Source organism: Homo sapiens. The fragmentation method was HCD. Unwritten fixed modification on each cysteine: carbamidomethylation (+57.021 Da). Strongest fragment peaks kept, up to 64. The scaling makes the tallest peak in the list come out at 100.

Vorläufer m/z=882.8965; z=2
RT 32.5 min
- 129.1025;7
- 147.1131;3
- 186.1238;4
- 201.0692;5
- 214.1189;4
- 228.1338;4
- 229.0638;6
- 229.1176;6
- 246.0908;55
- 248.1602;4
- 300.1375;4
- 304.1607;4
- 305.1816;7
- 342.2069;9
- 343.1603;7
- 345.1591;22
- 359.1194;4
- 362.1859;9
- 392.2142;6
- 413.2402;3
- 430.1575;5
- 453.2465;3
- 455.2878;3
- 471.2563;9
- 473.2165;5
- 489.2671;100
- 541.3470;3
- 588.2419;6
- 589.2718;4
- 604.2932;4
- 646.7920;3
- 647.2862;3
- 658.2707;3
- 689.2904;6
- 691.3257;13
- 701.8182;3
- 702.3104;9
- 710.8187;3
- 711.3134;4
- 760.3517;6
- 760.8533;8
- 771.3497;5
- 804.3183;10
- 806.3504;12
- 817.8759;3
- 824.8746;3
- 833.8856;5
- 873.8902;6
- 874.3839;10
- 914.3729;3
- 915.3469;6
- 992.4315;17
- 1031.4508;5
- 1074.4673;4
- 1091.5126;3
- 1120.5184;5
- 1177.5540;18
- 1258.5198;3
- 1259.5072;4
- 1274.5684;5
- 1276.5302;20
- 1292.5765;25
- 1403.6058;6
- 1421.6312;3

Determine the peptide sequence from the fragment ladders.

Converting the precursor at m/z 882.8965 (2+) to neutral mass gives 1763.778 Da.

Start at 19.018 (water plus a proton) and follow the y series from the C-terminus:
y1 147.1131: +128.0953 = K
y2 248.1602: +101.0471 = T
y3 305.1816: +57.0214 = G
y4 392.2142: +87.0326 = S
y5 489.2671: +97.0529 = P
y6 604.2932: +115.0261 = D
y7 691.3257: +87.0325 = S
y8 806.3504: +115.0247 = D
y9 992.4315: +186.0811 = W
y10 1120.5184: +128.0869 = K
y11 1177.5540: +57.0356 = G
y12 1292.5765: +115.0225 = maybe D
Last y ion to whole peptide (MH+): 472.21 = a stretch that the mass alone does not identify

Take a proton (1.007) as the start and read the b series from the N-terminus:
b2 246.0908: +245.0835 = tentatively M + N, order unknown
b3 345.1591: +99.0683 = V
b4 473.2165: +128.0574 = Q
b5 588.2419: +115.0254 = maybe D
b ion 1074.4673: +486.2254 = a stretch that the mass alone does not identify
b ion 1276.5302: +202.0629 = tentatively A + M, or D + S, order unknown

Reading, N- to C-terminus: (245.0835 Da)VQ(115.0254 Da)GKWDSDPSGTK (unresolved stretches are given as masses).

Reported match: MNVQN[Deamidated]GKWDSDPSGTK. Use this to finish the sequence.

- MN: calculated 245.083, observed 245.0835
- N[Deamidated]: calculated 115.027, observed 115.0254
The whole peptide comes to 1763.778 Da, against 1763.778 measured.

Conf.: very strong, 99%
What each peak is:
- 147.1131: y1+
- 248.1602: y2+
- 305.1816: y3+
- 392.2142: y4+
- 489.2671: y5+
- 604.2932: y6+
- 691.3257: y7+
- 806.3504: y8+
- 992.4315: y9+
- 1120.5184: y10+
- 1177.5540: y11+
- 589.2718: y11++
- 1292.5765: y12+
- 646.7920: y12++
- 710.8187: y13++
- 760.3517: y14++
- 246.0908: b2+
- 345.1591: b3+
- 473.2165: b4+
- 588.2419: b5+
- 1074.4673: b9+
- 1276.5302: b11+
- 129.1025: y1-H2O+
- 471.2563: y5-H2O+
- 1274.5684: y12-H2O+
- 1403.6058: y13-NH3+
- 701.8182: y13-H2O++
- 702.3104: y13-NH3++
- 229.0638: b2-NH3+
- 1258.5198: b11-H2O+
- 1259.5072: b11-NH3+
- 873.8902: precursor-H2O++
- 874.3839: precursor-NH3++
- 186.1238: GK internal
- 214.1189: NV internal
- 228.1338: VQ internal
- 343.1603: VQN[Deamidated] internal
- 760.8533: y14++ isotope